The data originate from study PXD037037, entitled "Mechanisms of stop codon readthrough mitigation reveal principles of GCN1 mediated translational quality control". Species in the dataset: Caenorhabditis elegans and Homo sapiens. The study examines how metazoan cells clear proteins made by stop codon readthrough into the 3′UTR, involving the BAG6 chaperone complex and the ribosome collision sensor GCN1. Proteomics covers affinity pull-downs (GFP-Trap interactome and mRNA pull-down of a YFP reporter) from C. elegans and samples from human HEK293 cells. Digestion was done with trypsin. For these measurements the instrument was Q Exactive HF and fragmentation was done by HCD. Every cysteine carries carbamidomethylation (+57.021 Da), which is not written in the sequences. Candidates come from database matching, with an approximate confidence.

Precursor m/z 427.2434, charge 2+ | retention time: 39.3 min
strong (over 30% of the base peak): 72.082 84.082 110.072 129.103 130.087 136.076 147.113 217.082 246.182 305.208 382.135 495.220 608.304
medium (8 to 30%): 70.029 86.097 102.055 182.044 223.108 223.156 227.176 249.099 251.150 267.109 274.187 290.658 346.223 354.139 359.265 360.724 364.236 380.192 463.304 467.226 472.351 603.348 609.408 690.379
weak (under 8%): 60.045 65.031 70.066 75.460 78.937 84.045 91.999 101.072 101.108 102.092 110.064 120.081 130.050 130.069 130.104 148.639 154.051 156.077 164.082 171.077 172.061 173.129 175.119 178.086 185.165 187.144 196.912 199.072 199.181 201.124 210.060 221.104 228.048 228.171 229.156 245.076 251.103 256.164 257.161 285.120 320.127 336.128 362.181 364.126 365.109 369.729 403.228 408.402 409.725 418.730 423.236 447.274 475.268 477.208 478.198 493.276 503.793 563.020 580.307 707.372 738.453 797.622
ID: N(deam)EHLIVK
Match confidence: confident
Alternatives: n/a
Formula: C38H64N10O12
Error: +2.0 ppm
Cleavages seen: 6 of 6
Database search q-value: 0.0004
From protein: Small ribosomal subunit protein uS10 (rps-20, Q8WQA8)
Position in protein: 44-50
Neutral mass: 852.472 Da
Residues the ladder does not order: none
Annotation: y1 = 147.113, y1-NH3 = 130.087, y1-H2O = 129.103, b4 = 495.220, Imm-K-NH3 = 84.082, b3 = 382.135, Imm-H = 110.072, y5²⁺ = 305.208, Imm-V = 72.082, y2 = 246.182, a2 = 217.082, b5 = 608.304, int HL = 251.150, Imm-L/I = 86.097, int HLI = 364.236, y6-H2O²⁺ = 360.724, y5 = 609.408, y4 = 472.351, Imm-E = 102.055, y3 = 359.265, int EH = 267.109, int LI = 227.176, a4 = 467.226, int EHL = 380.192, int HL-CO = 223.156, int HLIV = 463.304, int EH-H2O = 249.099, a3 = 354.139, int LI-CO = 199.181, y2-H2O = 228.171, b2 = 245.076, y6²⁺ = 369.729, precursor-NH3²⁺ = 418.730, Imm-E-H2O = 84.045, b6 = 707.372, int EHL-H2O = 362.181, a5 = 580.307, b4-NH3 = 478.198, b4-H2O = 477.208, b3-NH3 = 365.109, int EHLI = 493.276, y6 = 738.453, b3-H2O = 364.126, Imm-K = 101.108, b2-NH3 = 228.048, y2-NH3 = 229.156